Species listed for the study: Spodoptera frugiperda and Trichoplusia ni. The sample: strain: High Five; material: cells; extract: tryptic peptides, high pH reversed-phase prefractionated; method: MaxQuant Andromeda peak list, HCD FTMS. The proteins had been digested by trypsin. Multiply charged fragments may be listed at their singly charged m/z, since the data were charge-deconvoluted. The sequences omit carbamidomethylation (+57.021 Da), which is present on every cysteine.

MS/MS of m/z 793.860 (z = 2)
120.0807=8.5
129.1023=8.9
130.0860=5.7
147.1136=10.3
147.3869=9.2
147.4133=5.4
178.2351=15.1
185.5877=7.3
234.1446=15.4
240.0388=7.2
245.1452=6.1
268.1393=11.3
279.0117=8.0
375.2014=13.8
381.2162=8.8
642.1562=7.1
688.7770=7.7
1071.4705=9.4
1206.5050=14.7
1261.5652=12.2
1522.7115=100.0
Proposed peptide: [-17.0265]-QRPYETTM[+15.9949]EAFSK [0.90]
PTMs: cyclisation to pyroglutamate on the N-terminus and oxidation on M8; Calculated monoisotopic mass: 1585.7083 Da; Share of listed intensity explained: 32%; Cleavages seen: 4 of 12; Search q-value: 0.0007; Measured neutral mass: 1585.705 Da; Order taken from the database: Q1-R2, P3-A10
Ion assignments:
F immonium: 120.0807
y1-H2O: 129.1023
y1-NH3: 130.0860
y1: 147.1136
y2: 234.1446
b2: 268.1393
y3: 381.2162
b9-CH4SO: 1071.4705
b10: 1206.5050